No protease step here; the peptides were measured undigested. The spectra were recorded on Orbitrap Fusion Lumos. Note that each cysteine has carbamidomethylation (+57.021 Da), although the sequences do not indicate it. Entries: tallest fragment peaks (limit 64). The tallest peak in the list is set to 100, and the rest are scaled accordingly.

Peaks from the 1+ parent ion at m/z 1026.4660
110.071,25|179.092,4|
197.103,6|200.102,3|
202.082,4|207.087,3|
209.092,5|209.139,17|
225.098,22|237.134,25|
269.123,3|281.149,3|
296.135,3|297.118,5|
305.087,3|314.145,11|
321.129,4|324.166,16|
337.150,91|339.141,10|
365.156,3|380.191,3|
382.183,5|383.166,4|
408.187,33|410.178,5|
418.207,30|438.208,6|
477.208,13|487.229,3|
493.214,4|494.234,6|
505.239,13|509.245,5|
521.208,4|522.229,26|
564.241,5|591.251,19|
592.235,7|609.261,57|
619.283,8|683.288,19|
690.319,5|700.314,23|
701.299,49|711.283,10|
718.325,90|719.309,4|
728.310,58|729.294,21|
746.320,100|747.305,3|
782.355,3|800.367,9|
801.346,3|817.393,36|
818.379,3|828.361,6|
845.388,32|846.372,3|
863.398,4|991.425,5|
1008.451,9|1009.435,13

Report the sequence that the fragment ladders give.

Since the precursor at m/z 1026.4660 has charge 1+, its neutral mass is 1025.459 Da.

y series, C-terminal end first, starting from the mass of water plus a proton (19.018):
y2 281.149: +262.131 = a gap consistent with V + Y
y3 418.207: +137.058 = H
y4 505.239: +87.032 = S
y5 619.283: +114.044 = N
y6 690.319: +71.036 = A
y7 818.379: +128.060 = Q
The gap from the last y ion to the whole peptide (MH+) is 208.09, which corresponds to a gap consistent with A + H

b series | from N-terminus | start H+ (1.007):
b2 209.092: +208.085 = a gap consistent with A + H
b3 337.150: +128.058 = Q
b4 408.187: +71.037 = A
b5 522.229: +114.042 = N
b6 609.261: +87.032 = S
b7 746.320: +137.059 = H
b8 845.388: +99.068 = V
Interval from the last b ion to the full peptide (MH+ less H2O): 163.07 = Y

So far the sequence reads <gap 208.085>QANSHVY, with masses in place of the unread parts.

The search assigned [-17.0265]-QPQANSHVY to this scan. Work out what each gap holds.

208.085: [-17.0265]-QP, 208.085 by calculation
The peptide's calculated mass is 1025.457 Da.

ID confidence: 99%
Fragment ions: 110.071 (H immonium); 197.103 (SH-CO internal); 200.102 (QA internal); 202.082 (NS internal); 207.087 (SH-H2O internal); 209.092 (b2); 209.139 (HV-CO internal); 225.098 (SH internal); 237.134 (HV internal); 281.149 (y2); 314.145 (QAN internal); 321.129 (NSH-H2O internal); 324.166 (SHV internal); 337.150 (b3); 339.141 (NSH internal); 380.191 (a4); 408.187 (b4); 410.178 (ANSH internal); 418.207 (y3); 438.208 (NSHV internal); 487.229 (y4-H2O); 494.234 (a5); 505.239 (y4); 522.229 (b5); 591.251 (b6-H2O); 592.235 (b6-NH3); 609.261 (b6); 619.283 (y5); 690.319 (y6); 718.325 (a7); 728.310 (b7-H2O); 729.294 (b7-NH3); 746.320 (b7); 800.367 (y7-H2O); 801.346 (y7-NH3); 817.393 (a8); 818.379 (y7); 828.361 (b8-NH3); 845.388 (b8); 1008.451 (prec-H2O); 1009.435 (prec-NH3)